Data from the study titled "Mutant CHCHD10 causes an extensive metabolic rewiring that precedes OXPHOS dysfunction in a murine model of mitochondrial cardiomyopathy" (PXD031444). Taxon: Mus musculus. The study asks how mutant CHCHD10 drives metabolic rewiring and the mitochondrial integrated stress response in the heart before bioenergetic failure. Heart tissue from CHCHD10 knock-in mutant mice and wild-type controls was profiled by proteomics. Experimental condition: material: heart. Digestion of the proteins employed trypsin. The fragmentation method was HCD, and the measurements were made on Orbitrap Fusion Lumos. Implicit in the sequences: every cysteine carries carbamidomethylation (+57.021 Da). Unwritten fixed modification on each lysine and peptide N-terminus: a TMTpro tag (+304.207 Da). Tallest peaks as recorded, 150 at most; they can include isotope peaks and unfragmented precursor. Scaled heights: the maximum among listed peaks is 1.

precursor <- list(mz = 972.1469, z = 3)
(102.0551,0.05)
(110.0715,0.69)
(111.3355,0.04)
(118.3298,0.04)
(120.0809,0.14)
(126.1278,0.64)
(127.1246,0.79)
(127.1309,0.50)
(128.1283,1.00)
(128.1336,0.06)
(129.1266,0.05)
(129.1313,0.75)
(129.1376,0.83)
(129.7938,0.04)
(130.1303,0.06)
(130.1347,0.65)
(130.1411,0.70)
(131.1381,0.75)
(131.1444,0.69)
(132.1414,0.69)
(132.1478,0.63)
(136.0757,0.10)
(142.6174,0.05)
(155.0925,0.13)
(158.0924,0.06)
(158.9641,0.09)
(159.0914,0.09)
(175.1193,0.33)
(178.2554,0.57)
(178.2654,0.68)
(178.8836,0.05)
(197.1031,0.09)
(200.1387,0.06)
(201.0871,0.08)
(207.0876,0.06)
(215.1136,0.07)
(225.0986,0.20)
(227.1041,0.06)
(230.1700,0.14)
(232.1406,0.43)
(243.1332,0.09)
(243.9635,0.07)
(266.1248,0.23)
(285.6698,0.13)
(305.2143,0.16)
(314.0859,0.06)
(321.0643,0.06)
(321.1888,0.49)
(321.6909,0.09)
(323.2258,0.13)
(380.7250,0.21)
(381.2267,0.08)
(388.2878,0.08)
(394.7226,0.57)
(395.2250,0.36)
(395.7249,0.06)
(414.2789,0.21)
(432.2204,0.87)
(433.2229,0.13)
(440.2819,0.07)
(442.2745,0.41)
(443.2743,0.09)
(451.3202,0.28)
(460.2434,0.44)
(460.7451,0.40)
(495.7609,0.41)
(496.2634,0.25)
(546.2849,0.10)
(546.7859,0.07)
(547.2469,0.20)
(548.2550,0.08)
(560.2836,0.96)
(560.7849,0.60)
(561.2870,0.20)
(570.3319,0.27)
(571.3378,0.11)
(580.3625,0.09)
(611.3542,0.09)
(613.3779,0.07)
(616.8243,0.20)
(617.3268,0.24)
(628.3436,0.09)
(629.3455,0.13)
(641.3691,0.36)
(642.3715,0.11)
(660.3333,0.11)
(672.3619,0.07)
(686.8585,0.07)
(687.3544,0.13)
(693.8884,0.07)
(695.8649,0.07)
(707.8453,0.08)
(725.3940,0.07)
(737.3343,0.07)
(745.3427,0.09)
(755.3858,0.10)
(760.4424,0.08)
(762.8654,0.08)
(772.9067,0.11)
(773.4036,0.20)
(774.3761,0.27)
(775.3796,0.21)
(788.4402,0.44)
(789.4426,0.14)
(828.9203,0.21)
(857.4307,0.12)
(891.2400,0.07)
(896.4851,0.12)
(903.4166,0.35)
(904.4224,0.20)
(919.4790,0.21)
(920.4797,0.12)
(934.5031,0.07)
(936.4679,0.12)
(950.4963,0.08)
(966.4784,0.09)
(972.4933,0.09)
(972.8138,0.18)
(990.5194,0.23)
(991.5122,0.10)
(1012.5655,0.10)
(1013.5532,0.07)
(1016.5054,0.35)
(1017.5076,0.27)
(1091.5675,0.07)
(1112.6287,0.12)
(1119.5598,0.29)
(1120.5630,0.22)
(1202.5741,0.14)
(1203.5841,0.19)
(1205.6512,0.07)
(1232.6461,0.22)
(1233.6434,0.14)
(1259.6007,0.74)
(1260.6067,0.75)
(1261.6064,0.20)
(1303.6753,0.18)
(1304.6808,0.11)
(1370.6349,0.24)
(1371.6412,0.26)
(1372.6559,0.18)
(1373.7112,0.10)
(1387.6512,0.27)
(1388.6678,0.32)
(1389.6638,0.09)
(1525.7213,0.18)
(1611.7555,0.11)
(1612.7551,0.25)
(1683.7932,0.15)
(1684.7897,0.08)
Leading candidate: HQAFMAELASHQGWLENIDAEGR
Assignment confidence: 99%
PTMs: only the fixed ones; Error: +1.2 ppm; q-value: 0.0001; Protein match: Spectrin beta chain, erythrocytic (Sptb, P15508); Protein's organism: Mus musculus; Observed mass: 2913.419 Da; Order not shown by the fragments: A20-E21
Marked peaks:
mz,ion
102.0551,imm(E)
110.0715,imm(H)
120.0809,imm(F)
126.1278,reporter
127.1246,reporter
127.1309,reporter
128.1283,reporter
128.1336,reporter
129.1266,reporter
129.1313,reporter
129.1376,reporter
130.1303,reporter
130.1347,reporter
130.1411,reporter
131.1381,reporter
131.1444,reporter
132.1414,reporter
132.1478,reporter
158.0924,y1-NH3
159.0914,imm(W)
175.1193,y1
197.1031,SH-CO internal
201.0871,AE internal
207.0876,SH-H2O internal
215.1136,y2-NH3
225.0986,SH internal
232.1406,y2
243.1332,EL internal
266.1248,HQ internal
285.6698,b2++
305.2143,intact tag
321.1888,b3++
321.6909,b3++ iso1
394.7226,b4++
395.2250,b4++ iso1
395.7249,b4++ iso2
414.2789,a1
432.2204,y4
433.2229,y4 iso1
442.2745,b1
443.2743,b1 iso1
460.2434,b5++
460.7451,b5++ iso1
495.7609,b6++
496.2634,b6++ iso1
547.2469,y5
548.2550,y5 iso1
560.2836,b7++
560.7849,b7++ iso1
561.2870,b7++ iso2
570.3319,b2
571.3378,b2 iso1
613.3779,a3
616.8243,b8++
617.3268,b8++ iso1
641.3691,b3
642.3715,b3 iso1
660.3333,y6
686.8585,b10-H2O++
695.8649,b10++
755.3858,b11-H2O++
760.4424,a4
762.8654,y13++
774.3761,y7
775.3796,y7 iso1
788.4402,b4
789.4426,b4 iso1
903.4166,y8
904.4224,y8 iso1
919.4790,b5
920.4797,b5 iso1
966.4784,parent-NH3+++
990.5194,b6
1016.5054,y9
1017.5076,y9 iso1
1091.5675,a7
1119.5598,b7
1120.5630,b7 iso1
1202.5741,y10
1203.5841,y10 iso1
1232.6461,b8
1233.6434,b8 iso1
1259.6007,y11
1260.6067,y11 iso1
1261.6064,y11 iso2
1303.6753,b9
1304.6808,b9 iso1
1387.6512,y12
1611.7555,y14